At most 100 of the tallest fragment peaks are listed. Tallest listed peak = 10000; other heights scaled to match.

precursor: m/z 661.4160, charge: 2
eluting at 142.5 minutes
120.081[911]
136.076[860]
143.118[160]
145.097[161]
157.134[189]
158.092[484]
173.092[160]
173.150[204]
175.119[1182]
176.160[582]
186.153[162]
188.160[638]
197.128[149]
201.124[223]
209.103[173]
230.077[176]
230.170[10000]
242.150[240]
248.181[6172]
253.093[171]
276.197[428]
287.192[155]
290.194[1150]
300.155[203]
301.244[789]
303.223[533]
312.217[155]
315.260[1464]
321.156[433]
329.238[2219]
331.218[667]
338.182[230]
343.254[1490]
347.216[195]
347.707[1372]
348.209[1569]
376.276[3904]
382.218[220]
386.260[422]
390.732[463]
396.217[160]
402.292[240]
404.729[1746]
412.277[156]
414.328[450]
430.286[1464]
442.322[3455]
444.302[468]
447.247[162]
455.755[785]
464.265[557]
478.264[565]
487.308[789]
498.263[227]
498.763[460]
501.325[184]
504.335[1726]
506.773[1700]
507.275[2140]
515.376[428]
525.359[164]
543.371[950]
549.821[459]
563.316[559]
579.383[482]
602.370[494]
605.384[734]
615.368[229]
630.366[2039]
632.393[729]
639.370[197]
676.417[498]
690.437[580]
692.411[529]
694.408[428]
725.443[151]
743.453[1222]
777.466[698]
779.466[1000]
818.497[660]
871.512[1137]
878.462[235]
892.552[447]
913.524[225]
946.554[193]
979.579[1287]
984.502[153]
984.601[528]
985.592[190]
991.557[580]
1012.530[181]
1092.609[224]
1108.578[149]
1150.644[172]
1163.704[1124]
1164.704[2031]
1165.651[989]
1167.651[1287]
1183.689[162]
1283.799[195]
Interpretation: (+229.16)-ISIFQQK(+229.16) [99%]
PTMs: a TMT 6/10/11-plex tag on the N-terminus and a TMT 6/10/11-plex tag on K7 | Formula: C56[13C]8H106N12[15N]2O15 | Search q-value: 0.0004 | Protein: Fer-1-like protein 6 (FER1L6, Q2WGJ9) | Residues: 1742-1748 | Species: Homo sapiens
Interpreted peaks:
230.170  intact tag
376.276  y1
504.335  y2
343.254  b1
315.260  a1
430.286  b2
979.579  y6
779.466  y4
543.371  b3
120.081  imm. F
487.308  y2-17
632.393  y3
818.497  b5
690.437  b4
892.552  y5
515.376  a3
402.292  a2
615.368  y3-17
946.554  b6
525.359  b3-18
412.277  b2-18

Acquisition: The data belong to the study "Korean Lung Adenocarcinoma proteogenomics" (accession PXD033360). Species of origin: Homo sapiens. Sample details: material: lung tissue; clinical group: never-smoker lung adenocarcinoma without EGFR or ALK alteration; extract: tryptic peptides, high-pH reversed-phase fraction, global proteome; fraction: 5. The proteins had been digested by trypsin. Instrument: Q Exactive; fragmentation: HCD.